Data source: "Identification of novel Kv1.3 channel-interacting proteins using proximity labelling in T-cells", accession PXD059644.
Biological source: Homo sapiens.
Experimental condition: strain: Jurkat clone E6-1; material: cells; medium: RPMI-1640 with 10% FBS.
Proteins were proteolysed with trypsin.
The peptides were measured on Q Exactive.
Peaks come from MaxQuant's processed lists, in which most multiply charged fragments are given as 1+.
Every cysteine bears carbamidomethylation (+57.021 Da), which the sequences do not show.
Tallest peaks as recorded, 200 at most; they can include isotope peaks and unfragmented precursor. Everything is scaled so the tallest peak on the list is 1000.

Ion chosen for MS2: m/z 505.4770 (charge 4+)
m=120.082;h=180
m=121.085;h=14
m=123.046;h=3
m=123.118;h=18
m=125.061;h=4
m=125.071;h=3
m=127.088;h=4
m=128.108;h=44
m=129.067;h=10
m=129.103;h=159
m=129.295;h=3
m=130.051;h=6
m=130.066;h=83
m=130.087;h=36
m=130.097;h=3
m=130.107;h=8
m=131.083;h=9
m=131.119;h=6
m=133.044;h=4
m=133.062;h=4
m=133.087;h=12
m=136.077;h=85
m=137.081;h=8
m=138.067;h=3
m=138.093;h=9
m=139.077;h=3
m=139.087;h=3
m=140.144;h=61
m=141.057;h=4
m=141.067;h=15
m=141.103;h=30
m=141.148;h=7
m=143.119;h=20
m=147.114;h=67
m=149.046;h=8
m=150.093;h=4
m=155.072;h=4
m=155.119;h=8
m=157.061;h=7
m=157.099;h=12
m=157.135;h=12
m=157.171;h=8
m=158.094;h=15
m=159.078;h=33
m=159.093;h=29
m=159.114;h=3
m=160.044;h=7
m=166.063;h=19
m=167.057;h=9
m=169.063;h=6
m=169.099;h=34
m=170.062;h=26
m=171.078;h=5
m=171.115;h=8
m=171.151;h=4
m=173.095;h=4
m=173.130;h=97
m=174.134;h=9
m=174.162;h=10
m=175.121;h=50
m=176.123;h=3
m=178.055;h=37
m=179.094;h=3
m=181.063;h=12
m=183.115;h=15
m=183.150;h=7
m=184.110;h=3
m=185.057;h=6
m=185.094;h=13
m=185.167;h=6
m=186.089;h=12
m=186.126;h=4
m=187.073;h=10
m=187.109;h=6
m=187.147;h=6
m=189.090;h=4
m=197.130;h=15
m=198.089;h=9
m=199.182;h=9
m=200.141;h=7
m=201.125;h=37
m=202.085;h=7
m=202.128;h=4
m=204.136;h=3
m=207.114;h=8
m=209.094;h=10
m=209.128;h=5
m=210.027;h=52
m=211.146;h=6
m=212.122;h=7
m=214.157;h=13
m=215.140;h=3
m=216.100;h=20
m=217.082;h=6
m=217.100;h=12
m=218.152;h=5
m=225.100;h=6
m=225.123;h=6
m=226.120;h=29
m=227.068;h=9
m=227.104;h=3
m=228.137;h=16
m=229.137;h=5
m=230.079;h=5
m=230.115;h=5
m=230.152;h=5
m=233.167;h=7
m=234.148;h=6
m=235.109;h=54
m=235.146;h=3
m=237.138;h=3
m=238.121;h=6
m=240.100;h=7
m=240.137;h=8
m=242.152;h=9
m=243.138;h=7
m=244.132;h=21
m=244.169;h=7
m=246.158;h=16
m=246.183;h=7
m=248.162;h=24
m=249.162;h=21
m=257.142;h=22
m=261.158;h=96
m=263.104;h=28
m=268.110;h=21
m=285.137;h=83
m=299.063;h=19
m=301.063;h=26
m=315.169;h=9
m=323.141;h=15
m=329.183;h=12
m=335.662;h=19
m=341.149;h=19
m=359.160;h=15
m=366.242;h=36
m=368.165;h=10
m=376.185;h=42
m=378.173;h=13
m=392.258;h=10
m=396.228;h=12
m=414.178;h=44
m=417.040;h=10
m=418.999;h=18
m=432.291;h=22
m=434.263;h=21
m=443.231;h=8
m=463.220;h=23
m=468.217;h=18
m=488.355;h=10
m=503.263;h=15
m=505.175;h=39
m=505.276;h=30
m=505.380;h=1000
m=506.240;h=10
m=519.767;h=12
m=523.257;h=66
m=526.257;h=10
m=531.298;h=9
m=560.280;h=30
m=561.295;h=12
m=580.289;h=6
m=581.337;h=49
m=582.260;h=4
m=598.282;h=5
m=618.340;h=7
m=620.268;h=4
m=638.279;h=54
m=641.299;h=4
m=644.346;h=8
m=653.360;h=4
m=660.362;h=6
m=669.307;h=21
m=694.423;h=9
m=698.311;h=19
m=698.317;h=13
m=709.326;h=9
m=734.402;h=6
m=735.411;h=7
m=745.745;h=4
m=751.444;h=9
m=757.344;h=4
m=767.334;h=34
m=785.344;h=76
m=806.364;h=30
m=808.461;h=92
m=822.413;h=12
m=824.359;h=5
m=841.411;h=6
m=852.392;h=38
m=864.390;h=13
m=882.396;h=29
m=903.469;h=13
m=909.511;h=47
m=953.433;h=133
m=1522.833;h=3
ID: FHEFHSPALEDADFDNK
Conf.: 99%
PTMs: none
Monoisotopic mass: 2017.8806 Da
Share of listed intensity explained: 27%
Cleavages seen: 13 of 16
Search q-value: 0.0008
Precursor neutral mass: 2017.879 Da
Ions assigned: {"147.114": "y1", "261.158": "y2", "131.083": "y2++", "376.185": "y3", "523.257": "y4", "638.279": "y5", "709.326": "y6", "285.137": "b2", "414.178": "b3", "698.311": "b5", "785.344": "b6", "882.396": "b7", "953.433": "b8", "598.282": "b10++", "129.103": "y1-H2O", "130.087": "y1-NH3", "244.132": "y2-NH3", "359.160": "y3-NH3", "620.268": "y5-H2O", "767.334": "b6-H2O", "864.390": "b7-H2O", "468.217": "b8-H2O++", "257.142": "a2", "757.344": "a6", "526.257": "int. PALED", "120.082": "imm(F)", "121.085": "imm(F) 13C"}